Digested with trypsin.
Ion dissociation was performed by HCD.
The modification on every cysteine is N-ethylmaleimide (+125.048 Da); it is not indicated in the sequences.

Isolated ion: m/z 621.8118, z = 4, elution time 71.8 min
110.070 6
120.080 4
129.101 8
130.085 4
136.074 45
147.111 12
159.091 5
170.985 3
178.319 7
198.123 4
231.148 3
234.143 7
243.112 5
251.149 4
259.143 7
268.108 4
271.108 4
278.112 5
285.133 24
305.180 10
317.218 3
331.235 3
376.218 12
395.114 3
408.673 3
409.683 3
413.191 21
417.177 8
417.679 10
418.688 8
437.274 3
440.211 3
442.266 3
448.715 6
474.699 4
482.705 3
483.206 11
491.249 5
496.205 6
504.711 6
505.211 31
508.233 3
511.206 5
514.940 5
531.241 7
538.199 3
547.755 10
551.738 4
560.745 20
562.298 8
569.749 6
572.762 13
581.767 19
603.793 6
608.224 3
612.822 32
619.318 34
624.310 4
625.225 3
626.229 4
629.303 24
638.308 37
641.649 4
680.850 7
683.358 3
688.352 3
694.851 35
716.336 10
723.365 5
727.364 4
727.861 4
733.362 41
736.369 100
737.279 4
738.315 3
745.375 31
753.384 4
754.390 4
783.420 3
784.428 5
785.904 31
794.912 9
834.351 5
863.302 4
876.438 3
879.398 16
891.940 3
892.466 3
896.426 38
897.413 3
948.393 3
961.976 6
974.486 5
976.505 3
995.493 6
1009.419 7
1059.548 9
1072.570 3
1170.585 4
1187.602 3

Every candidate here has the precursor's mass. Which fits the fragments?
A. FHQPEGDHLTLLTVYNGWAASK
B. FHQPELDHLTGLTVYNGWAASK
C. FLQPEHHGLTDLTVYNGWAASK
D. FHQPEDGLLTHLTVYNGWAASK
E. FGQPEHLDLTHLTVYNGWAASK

Result: A, FHQPEGDHLTLLTVYNGWAASK. A count of matched b and y ions gives 23 for A, 20 for B, 19 for C, 20 for D and 18 for E.

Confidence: 99%
Peaks accounted for:
110.070 immonium H
120.080 immonium F
129.101 y1-H2O
130.085 y1-NH3
136.074 immonium Y
147.111 y1
159.091 immonium W
234.143 y2
251.149 int(HL)
278.112 int(YN)
285.133 b2
305.180 y3
376.218 y4
413.191 b3
448.715 y8²⁺
474.699 b8²⁺
531.241 b9²⁺
562.298 y5
572.762 b10-H2O²⁺
581.767 b10²⁺
619.318 y6
629.303 b11-H2O²⁺
638.308 b11²⁺
641.649 b17³⁺
694.851 b12²⁺
716.336 y7-NH3
733.362 y7
736.369 b13-H2O²⁺
745.375 b13²⁺
785.904 b14-H2O²⁺
794.912 b14²⁺
876.438 b15²⁺
879.398 y8-NH3
896.426 y8
948.393 b8
961.976 b17²⁺
995.493 y9